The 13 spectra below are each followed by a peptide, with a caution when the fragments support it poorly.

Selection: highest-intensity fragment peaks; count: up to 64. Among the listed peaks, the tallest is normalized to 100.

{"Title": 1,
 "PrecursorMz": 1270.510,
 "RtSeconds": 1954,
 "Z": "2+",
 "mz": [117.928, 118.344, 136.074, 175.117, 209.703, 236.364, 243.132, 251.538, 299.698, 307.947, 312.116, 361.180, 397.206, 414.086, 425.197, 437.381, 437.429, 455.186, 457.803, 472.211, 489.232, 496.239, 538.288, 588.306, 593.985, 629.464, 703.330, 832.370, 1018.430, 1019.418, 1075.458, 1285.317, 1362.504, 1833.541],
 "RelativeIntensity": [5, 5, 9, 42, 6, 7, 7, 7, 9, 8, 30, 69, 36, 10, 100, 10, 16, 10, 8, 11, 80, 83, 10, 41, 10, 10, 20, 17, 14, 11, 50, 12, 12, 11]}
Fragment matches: y1 = 175.117, y3 = 361.180, y4 = 489.232, y5 = 588.306, y6 = 703.330, y7 = 832.370, y9 = 1018.430, y10 = 1075.458, y4-NH3 = 472.211, b3-H2O = 312.116, b4-H2O = 425.197, b5-H2O = 496.239, internal EL = 243.132, imm Y = 136.074
Sequence: Q(deam)AELAYNEEEDGDGGEEDVQGER
Est. probability: 50%
Next best: QAELAYNEEEDGDGGEEDVQGER selected as M+1 (30%); QAELAYN(deam)EEEDGDGGEEDVQGER (10%)

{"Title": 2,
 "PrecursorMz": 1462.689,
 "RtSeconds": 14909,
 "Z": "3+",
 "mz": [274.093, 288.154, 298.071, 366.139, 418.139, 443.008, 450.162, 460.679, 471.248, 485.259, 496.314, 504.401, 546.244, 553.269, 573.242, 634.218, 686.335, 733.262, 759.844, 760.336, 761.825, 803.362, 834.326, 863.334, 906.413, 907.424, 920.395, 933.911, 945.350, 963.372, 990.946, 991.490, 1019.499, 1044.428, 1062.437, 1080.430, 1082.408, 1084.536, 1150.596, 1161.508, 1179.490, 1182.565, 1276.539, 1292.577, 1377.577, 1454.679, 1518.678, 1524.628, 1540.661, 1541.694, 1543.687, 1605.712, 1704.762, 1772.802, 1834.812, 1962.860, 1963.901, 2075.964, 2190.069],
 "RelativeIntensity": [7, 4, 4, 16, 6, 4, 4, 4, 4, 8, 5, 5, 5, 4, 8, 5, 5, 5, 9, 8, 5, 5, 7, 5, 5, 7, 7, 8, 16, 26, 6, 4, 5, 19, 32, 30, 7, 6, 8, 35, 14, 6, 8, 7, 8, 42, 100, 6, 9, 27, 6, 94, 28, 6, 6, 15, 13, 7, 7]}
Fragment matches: y5 = 573.242, y6 = 686.335, y8 = 920.395, y9 = 1080.430, y10 = 1179.490, y11 = 1292.577, y13 = 1518.678, y13^2+ = 759.844, y14 = 1605.712, y14^2+ = 803.362, y15 = 1704.762, y17 = 1962.860, y18 = 2075.964, b3 = 288.154, b5 = 546.244, b7 = 834.326, b8 = 963.372, b9 = 1062.437, b10 = 1161.508, b11 = 1276.539, b12 = 1377.577, b13 = 1540.661, y13-CH4SO = 1454.679, b8-H2O = 945.350, b9-H2O = 1044.428, internal EC(cam)Q = 418.139, internal LEEV = 471.248, internal LLEE = 485.259
Sequence: SLSEEC(cam)QEVVDTYGSSILSILLEEVSPELVC(cam)SM(ox)LHLC(cam)SG
Est. probability: 99%
Modifications: carbamidomethylation on C6, carbamidomethylation on C31, oxidation on M33 and carbamidomethylation on C37
Formula: C185H301N45O69S4
Order not fixed by the main ion series: S1-S3, C6-Q7, G14-L21, P27-E28, S32-M33, H35-G39

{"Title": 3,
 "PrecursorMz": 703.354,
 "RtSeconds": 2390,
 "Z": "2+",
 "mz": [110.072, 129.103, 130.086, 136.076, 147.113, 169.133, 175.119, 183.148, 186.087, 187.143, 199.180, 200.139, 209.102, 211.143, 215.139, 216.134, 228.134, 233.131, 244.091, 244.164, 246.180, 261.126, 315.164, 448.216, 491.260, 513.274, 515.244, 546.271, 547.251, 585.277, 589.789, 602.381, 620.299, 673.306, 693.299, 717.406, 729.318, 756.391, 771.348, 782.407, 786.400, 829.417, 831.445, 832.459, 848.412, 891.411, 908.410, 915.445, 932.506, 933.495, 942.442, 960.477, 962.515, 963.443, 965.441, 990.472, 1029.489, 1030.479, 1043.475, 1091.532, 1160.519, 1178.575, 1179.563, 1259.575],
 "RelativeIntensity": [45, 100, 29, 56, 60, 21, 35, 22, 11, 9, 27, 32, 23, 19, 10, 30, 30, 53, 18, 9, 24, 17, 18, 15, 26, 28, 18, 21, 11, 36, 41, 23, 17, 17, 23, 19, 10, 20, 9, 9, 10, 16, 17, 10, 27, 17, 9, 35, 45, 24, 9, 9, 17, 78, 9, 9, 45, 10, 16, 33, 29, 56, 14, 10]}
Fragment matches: y1 = 147.113, y2 = 246.180, y4 = 491.260, y5 = 620.299, y7 = 848.412, y8 = 963.443, y9 = 1091.532, y9^2+ = 546.271, y10 = 1178.575, y10^2+ = 589.789, b3 = 228.134, b4 = 315.164, b7 = 673.306, b8 = 786.400, b9 = 915.445, b10 = 1029.489, b10^2+ = 515.244, b11 = 1160.519, b12 = 1259.575, y1-H2O = 129.103, y1-NH3 = 130.086, a3 = 200.139, internal SK = 216.134, internal EN = 244.091
Sequence: GGLSKDDIENMVK
Est. probability: 99%
Modifications: none
Formula: C58H100N16O22S
Order not fixed by the main ion series: G1-L3

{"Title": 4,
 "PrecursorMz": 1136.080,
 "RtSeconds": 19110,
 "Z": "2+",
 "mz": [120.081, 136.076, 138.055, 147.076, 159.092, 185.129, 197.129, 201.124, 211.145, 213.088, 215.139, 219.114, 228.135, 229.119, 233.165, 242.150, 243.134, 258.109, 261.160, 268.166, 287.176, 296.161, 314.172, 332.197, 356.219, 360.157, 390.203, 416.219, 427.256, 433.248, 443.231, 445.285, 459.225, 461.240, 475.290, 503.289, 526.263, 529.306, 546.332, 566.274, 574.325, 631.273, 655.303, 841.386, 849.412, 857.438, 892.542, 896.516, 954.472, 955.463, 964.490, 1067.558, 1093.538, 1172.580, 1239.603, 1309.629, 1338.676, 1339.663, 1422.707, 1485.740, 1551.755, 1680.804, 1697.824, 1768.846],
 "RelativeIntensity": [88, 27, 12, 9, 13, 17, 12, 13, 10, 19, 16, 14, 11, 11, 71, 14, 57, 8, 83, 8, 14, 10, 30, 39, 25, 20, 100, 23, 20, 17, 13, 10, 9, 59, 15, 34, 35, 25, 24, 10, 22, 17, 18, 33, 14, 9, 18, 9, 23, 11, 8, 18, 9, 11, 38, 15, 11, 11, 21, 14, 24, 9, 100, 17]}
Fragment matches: y1 = 147.076, y4 = 526.263, y5 = 655.303, y6 = 841.386, y7 = 954.472, y8 = 1067.558, y10 = 1239.603, y11 = 1338.676, y12 = 1485.740, y14 = 1697.824, y14^2+ = 849.412, y15 = 1768.846, b2 = 261.160, b3 = 390.203, b4 = 503.289, b5 = 574.325, y2-H2O = 258.109, y14-NH3 = 1680.804, a2 = 233.165, a4 = 475.290, a5 = 546.332, internal LA = 185.129, internal DI-CO = 201.124, internal PD = 213.088, internal LE-CO = 215.139, internal DI = 229.119, internal LE = 243.134, internal ELA-H2O = 296.161, internal ELA = 314.172, internal LEL = 356.219, internal PDF = 360.157, internal LELA = 427.256, internal PDFV = 459.225, internal LWEH = 566.274, internal PDFVGD = 631.273, imm F = 120.081, imm W = 159.092
Sequence: FLELAPDFVGDILWEHLEQ
Est. probability: 99%
Modifications: none
Formula: C108H155N23O31
Order not fixed by the main ion series: F1-L2, P6-D7, G10-D11, H16-E18

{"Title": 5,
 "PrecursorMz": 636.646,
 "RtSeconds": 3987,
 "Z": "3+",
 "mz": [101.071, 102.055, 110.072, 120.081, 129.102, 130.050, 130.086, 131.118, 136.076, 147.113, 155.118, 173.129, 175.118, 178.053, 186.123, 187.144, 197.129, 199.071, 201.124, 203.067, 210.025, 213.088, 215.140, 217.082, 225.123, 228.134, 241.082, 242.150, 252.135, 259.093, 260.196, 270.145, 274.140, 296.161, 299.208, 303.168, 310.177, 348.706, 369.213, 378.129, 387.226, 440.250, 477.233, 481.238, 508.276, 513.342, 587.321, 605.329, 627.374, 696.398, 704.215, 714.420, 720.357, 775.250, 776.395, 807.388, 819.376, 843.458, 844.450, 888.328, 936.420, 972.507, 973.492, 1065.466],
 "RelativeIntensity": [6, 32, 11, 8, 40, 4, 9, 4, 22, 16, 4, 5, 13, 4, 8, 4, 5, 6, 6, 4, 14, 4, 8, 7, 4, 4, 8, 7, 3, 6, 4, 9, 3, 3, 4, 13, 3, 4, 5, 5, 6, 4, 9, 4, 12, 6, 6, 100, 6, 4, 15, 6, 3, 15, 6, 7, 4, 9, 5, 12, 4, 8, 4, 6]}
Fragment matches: y1 = 147.113, y2 = 310.177, y4 = 508.276, y5 = 605.329, y5^2+ = 303.168, y6 = 720.357, y7 = 807.388, y9 = 1065.466, b3 = 299.208, b5 = 513.342, b7 = 714.420, b8 = 843.458, b9 = 972.507, y1-H2O = 129.102, y1-NH3 = 130.086, y5-H2O = 587.321, b7-H2O = 696.398, b7-H2O^2+ = 348.706, internal TL-CO = 187.144, internal TL-H2O = 197.129, internal SE-H2O = 199.071, internal SD = 203.067, internal DP = 213.088, internal TL = 215.140, internal SE = 217.082, internal LN = 228.134, internal EE-H2O = 241.082, internal EE = 259.093, internal PPT = 296.161, imm E = 102.055, imm Y = 136.076
Sequence: KVATLNSEEESDPPTYK
Est. probability: 99%
Modifications: none
Formula: C82H130N20O32
Order not fixed by the main ion series: K1-A3, T4-L5, N6-S7, P14-T15

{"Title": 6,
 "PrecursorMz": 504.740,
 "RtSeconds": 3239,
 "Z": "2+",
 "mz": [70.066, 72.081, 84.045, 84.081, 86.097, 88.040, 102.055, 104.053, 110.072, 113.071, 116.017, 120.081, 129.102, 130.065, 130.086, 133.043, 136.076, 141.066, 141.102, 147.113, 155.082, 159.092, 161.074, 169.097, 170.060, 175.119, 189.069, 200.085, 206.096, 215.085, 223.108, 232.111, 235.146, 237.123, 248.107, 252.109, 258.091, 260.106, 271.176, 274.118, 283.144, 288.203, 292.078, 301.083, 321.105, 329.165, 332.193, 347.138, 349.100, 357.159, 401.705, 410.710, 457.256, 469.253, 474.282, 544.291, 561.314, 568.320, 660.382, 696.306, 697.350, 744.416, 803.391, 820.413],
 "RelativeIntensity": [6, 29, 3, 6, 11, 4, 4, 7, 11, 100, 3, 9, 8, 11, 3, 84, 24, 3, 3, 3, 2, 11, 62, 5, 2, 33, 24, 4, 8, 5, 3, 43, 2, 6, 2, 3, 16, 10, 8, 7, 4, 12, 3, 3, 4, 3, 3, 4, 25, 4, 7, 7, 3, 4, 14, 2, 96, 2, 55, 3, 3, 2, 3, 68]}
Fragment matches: y1 = 175.119, y2 = 288.203, y3 = 474.282, y4 = 561.314, y5 = 660.382, y6 = 820.413, y6^2+ = 410.710, b2 = 189.069, b3 = 349.100, y2-NH3 = 271.176, y3-NH3 = 457.256, y4-NH3 = 544.291, y6-NH3 = 803.391, y6-H2O^2+ = 401.705, a2 = 161.074, a3 = 321.105, internal C(cam)V-CO = 232.111, internal C(cam)V = 260.106, internal SW = 274.118, internal MC(cam) = 292.078, internal C(cam)VS = 347.138, imm V = 72.081, imm L/I = 86.097, imm M = 104.053, imm C(cam) = 133.043, imm W = 159.092
Sequence: GMC(cam)VSWIR
Est. probability: 99%
Modifications: carbamidomethylation on C3
Formula: C43H69N13O11S2
Order not fixed by the main ion series: G1-M2

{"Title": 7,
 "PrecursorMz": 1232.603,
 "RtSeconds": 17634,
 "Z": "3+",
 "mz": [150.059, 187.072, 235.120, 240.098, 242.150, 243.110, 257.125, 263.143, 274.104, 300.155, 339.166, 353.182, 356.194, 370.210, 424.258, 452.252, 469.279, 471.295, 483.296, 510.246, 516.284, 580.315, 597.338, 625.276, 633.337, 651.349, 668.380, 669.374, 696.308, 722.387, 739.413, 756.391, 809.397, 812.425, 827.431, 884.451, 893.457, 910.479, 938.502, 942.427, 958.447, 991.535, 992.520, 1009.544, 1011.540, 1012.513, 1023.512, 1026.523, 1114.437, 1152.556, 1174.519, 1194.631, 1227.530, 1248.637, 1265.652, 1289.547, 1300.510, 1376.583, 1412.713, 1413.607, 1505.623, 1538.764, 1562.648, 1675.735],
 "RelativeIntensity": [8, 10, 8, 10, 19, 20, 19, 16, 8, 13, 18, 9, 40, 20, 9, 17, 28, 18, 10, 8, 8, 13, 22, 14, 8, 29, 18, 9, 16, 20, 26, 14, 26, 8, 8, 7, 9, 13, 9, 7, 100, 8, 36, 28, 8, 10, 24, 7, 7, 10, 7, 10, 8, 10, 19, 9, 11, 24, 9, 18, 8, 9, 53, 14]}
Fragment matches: y1 = 150.059, y2 = 263.143, y8 = 958.447, y10 = 1174.519, y11 = 1289.547, y12 = 1376.583, y13 = 1505.623, y14 = 1562.648, y15 = 1675.735, b2 = 243.110, b3 = 356.194, b4 = 469.279, b5 = 597.338, b6 = 668.380, b7 = 739.413, b9 = 910.479, b10 = 1009.544, b12 = 1194.631, b13 = 1265.652, b16 = 1538.764, b3-NH3 = 339.166, b4-NH3 = 452.252, b5-NH3 = 580.315, b6-NH3 = 651.349, b7-NH3 = 722.387, b9-NH3 = 893.457, b10-H2O = 991.535, b10-NH3 = 992.520, b13-NH3 = 1248.637, internal GE = 187.072, internal PH = 235.120, internal LQ = 242.150, internal QQ = 257.125, internal SGE = 274.104, internal GEL = 300.155, internal LQQ = 370.210, internal LLQQ = 483.296, internal PHFQ = 510.246, internal PHFQD = 625.276, internal PHFQDA = 696.308
Sequence: QNLLQAAGNVGQASGELLQQIGESDTDPHFQDALM
Est. probability: 99%
Modifications: none
Formula: C156H247N45O57S
Order not fixed by the main ion series: Q1-N2, G8-N9, G11-Q12, S14-E16, L17-Q20, T26-D27, P28-A33

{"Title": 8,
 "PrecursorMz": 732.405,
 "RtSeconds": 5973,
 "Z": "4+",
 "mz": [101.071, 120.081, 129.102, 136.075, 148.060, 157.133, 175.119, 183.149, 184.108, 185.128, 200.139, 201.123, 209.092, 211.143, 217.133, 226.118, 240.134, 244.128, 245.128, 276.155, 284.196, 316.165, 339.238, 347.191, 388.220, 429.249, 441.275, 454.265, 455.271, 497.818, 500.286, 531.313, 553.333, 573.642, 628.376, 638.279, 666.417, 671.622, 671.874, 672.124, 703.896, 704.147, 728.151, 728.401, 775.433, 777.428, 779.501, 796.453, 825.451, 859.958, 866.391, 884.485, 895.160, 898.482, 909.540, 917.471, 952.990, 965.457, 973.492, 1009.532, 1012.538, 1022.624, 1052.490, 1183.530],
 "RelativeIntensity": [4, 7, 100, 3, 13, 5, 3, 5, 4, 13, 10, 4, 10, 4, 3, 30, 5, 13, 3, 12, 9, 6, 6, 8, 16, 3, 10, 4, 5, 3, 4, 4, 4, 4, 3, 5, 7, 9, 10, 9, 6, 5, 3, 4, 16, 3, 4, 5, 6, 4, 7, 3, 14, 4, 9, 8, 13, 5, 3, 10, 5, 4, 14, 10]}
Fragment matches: y1 = 148.060, y2 = 276.155, y3 = 347.191, y5 = 531.313, y7 = 775.433, y7^2+ = 388.220, y15^2+ = 859.958, y15^3+ = 573.642, y16^2+ = 917.471, y17^2+ = 952.990, y18^2+ = 1009.532, y24^3+ = 895.160, y24^4+ = 671.622, b2 = 244.128, b4 = 454.265, b7 = 796.453, b8 = 909.540, b8^2+ = 455.271, b9 = 1022.624, b16^2+ = 898.482, b18^2+ = 1012.538, b24^3+ = 884.485, b2-H2O = 226.118, b15-NH3^2+ = 825.451, precursor-NH3^4+ = 728.151, internal IA-CO = 157.133, internal PL-CO = 183.149, internal IA = 185.128, internal AK = 200.139, internal PL = 211.143, internal PF-CO = 217.133, internal PF = 245.128, internal PFA = 316.165, internal KPL = 339.238, internal PFAI = 429.249, internal PFAIA = 500.286, internal PLKDV = 553.333, internal PFAIAK = 628.376, internal PLKDVI = 666.417, imm F = 120.081, y24^4+ 13C = 671.874, y24^4+ 13C2 = 672.124, precursor-NH3^4+ 13C = 728.401
Sequence: DKPLKDVIIADC(cam)GKIEVEKPFAIAKE
Est. probability: 99%
Modifications: carbamidomethylation on C12
Formula: C132H220N32O40S
Order not fixed by the main ion series: D1-K2, P3-L4, K5-V7, C12-E16, V17-E18, P20-F21, A22-I23

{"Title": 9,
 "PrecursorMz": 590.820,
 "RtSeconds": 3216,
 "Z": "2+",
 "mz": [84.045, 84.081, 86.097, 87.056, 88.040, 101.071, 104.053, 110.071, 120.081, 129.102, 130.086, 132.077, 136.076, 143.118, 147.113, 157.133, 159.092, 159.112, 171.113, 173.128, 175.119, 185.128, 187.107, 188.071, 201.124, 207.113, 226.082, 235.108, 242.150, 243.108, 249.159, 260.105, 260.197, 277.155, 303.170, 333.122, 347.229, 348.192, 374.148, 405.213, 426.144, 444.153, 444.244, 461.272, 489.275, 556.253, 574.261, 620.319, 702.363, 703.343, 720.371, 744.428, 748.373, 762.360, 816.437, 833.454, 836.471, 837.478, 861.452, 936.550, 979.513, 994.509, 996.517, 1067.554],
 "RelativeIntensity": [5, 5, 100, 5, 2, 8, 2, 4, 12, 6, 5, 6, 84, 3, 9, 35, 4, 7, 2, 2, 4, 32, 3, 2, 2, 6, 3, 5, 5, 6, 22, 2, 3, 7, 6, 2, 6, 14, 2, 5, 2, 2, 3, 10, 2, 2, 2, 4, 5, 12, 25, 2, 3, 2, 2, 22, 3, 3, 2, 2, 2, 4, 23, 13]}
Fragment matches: y1 = 147.113, y2 = 260.197, y3 = 347.229, y7 = 833.454, y8 = 996.517, y9 = 1067.554, b2 = 185.128, b3 = 348.192, b4 = 461.272, b6 = 720.371, y1-H2O = 129.102, y1-NH3 = 130.086, y4-NH3 = 444.244, b6-H2O = 702.363, b6-NH3 = 703.343, a2 = 157.133, internal SL-CO = 173.128, internal SL = 201.124, internal AY-CO = 207.113, internal AY = 235.108, internal LQ = 242.150, internal YL-CO = 249.159, internal QM = 260.105, internal YL = 277.155, internal MNS = 333.122, internal QMN = 374.148, internal YLQ = 405.213, imm Q-NH3 = 84.045, imm K-NH3 = 84.081, imm L/I = 86.097, imm N = 87.056, imm Q = 101.071, imm M = 104.053, imm Y = 136.076
Sequence: IAYLQMNSLK
Est. probability: 99%
Modifications: none
Formula: C53H89N13O15S
Order not fixed by the main ion series: Q5-M6

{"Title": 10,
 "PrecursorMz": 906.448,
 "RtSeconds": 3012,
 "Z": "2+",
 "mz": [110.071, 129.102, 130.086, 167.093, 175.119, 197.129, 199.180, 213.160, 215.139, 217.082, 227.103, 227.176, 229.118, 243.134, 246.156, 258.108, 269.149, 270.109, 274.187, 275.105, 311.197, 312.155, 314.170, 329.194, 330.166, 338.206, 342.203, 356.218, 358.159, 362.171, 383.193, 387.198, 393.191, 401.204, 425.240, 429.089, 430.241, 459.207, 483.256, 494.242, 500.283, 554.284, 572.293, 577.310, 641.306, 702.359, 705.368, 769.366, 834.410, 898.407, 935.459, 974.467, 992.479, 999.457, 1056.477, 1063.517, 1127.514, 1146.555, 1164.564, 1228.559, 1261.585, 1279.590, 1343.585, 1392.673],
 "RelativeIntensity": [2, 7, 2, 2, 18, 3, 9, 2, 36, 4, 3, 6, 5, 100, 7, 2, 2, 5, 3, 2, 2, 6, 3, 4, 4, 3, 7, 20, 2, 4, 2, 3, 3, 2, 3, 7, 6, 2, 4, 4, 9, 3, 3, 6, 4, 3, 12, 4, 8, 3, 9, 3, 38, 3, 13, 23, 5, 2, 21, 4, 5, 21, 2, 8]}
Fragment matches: y1 = 175.119, y3 = 393.191, y4 = 494.242, y5 = 641.306, y6 = 769.366, y7 = 898.407, y8 = 999.457, y9 = 1056.477, y10 = 1127.514, y11 = 1228.559, y12 = 1343.585, b2 = 243.134, b3 = 356.218, y3-CH4SO = 329.194, y4-CH4SO = 430.241, y5-CH4SO = 577.310, y6-CH4SO = 705.368, y7-CH4SO = 834.410, y8-CH4SO = 935.459, y9-CH4SO = 992.479, y10-CH4SO = 1063.517, y11-CH4SO = 1164.564, y12-CH4SO = 1279.590, y13-CH4SO = 1392.673, b3-H2O = 338.206, a2 = 215.139, internal IL-CO = 199.180, internal DT = 217.082, internal IL = 227.176, internal LD = 229.118, internal EQ = 258.108, internal LDT-H2O = 312.155, internal LDT = 330.166, internal ILD = 342.203, internal LDTA = 401.204
Sequence: LEILDTAGTEQFTAM(ox)R
Est. probability: 99%
Modifications: oxidation on M15
Formula: C77H126N20O28S
Order not fixed by the main ion series: L1-E2, A14-M15

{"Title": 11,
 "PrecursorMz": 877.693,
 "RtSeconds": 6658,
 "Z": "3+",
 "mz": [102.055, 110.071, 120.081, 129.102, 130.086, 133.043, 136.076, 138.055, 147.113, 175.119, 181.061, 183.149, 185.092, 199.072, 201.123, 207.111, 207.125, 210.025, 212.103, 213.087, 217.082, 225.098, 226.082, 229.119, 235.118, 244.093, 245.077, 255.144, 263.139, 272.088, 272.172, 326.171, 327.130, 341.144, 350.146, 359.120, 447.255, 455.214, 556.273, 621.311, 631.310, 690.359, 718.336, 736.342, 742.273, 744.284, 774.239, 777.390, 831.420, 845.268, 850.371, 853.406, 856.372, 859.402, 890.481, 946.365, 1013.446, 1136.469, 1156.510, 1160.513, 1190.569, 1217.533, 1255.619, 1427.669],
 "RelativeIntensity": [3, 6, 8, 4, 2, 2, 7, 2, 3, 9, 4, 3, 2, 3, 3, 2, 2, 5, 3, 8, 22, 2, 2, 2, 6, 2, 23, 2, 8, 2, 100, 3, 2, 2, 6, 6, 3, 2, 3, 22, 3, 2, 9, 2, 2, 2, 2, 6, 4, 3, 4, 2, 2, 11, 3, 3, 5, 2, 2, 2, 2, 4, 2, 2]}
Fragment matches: y1 = 175.119, y2 = 272.172, y5 = 621.311, y6 = 736.342, y8 = 1013.446, y9 = 1160.513, y10 = 1217.533, y12 = 1427.669, b2 = 244.093, b3 = 341.144, y2-NH3 = 255.144, b2-H2O = 226.082, a1 = 102.055, internal PD-CO = 185.092, internal DI-CO = 201.123, internal PH-CO = 207.125, internal NP = 212.103, internal PD = 213.087, internal DI = 229.119, internal PH = 235.118, internal PDI = 326.171, internal NPD = 327.130, internal DPH = 350.146, internal PDIE = 455.214, imm H = 110.071, imm F = 120.081, imm C(cam) = 133.043, imm Y = 136.076
Sequence: ENPDIEC(cam)ADC(cam)PIGFYNDPHDPR
Est. probability: 90%
Modifications: carbamidomethylation on C7 and carbamidomethylation on C10
Formula: C111H159N31O40S2
Order not fixed by the main ion series: E1-N2, D4-C10, P11-I12, Y15-N16, P18-D20

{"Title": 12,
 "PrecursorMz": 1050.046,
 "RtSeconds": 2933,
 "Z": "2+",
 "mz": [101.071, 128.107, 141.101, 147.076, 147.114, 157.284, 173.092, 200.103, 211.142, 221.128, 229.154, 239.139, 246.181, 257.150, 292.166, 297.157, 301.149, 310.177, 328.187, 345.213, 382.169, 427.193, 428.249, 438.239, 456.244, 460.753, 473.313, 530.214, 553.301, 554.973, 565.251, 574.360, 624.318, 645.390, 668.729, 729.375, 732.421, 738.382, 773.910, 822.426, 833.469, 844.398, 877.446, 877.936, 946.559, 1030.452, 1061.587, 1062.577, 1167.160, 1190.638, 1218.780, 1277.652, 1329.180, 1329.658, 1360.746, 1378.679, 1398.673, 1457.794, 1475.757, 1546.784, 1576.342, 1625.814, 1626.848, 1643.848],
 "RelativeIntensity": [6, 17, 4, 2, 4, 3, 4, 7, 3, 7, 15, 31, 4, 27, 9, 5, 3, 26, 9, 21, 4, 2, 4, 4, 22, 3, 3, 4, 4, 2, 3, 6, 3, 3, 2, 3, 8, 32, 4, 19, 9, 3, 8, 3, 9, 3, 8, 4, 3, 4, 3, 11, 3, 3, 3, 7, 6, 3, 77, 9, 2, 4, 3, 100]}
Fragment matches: y1 = 147.114, y2 = 246.181, y4 = 473.313, y5 = 574.360, y6 = 645.390, y7 = 732.421, y8 = 833.469, y9 = 946.559, y10 = 1061.587, y11 = 1190.638, y12 = 1277.652, y13 = 1378.679, y14 = 1475.757, y14^2+ = 738.382, y15 = 1546.784, y15^2+ = 773.910, y16 = 1643.848, b2 = 257.150, b3 = 328.187, b4 = 456.244, b5 = 553.301, b8 = 822.426, y14-H2O^2+ = 729.375, y16-H2O = 1625.814, y16-NH3 = 1626.848, y17-H2O^2+ = 877.446, y17-NH3^2+ = 877.936, b2-H2O = 239.139, b3-H2O = 310.177, b4-H2O = 438.239, a1 = 128.107, a2 = 229.154, a4 = 428.249, internal TA = 173.092, internal AQ = 200.103, internal AQP = 297.157, internal TAQ = 301.149, imm Q = 101.071
Sequence: (ac)-LTAQPAPTSEDLTSATNIVK
Est. probability: 99%
Modifications: acetylation on the N-terminus
Formula: C90H151N23O34
Order not fixed by the main ion series: L1-T2, N17-I18

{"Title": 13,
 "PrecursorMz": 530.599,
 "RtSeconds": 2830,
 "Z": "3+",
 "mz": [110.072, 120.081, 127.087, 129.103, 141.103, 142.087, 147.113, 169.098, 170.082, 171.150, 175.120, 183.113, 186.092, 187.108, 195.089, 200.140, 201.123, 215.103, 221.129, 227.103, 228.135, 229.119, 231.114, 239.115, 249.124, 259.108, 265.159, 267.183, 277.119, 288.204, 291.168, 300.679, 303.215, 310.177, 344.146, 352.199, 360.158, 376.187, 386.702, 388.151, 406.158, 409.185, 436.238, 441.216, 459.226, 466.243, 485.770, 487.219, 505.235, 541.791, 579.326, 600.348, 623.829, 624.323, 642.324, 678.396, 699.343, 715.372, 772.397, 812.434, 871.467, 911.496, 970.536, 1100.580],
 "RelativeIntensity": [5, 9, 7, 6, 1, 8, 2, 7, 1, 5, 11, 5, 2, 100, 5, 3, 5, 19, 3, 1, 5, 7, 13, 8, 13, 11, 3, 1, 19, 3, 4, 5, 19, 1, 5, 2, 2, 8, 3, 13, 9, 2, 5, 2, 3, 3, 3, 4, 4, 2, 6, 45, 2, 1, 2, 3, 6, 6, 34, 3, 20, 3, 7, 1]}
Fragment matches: y5^2+ = 265.159, y6 = 600.348, y6^2+ = 300.679, y7 = 715.372, y8 = 772.397, y8^2+ = 386.702, y9 = 871.467, y9^2+ = 436.238, y10 = 970.536, y10^2+ = 485.770, y12^2+ = 623.829, b2 = 215.103, b3 = 344.146, b13-H2O^2+ = 699.343, a2 = 187.108, internal VEFE = 505.235, imm F = 120.081
Sequence: DVEFEVVGDAPEKVG
Est. probability: 90%
Modifications: none
Formula: C70H108N16O26
Order not fixed by the main ion series: D1-V2, F4-E5, P11-G15

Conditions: The sample is from Homo sapiens. The technique used to fragment the peptides was HCD.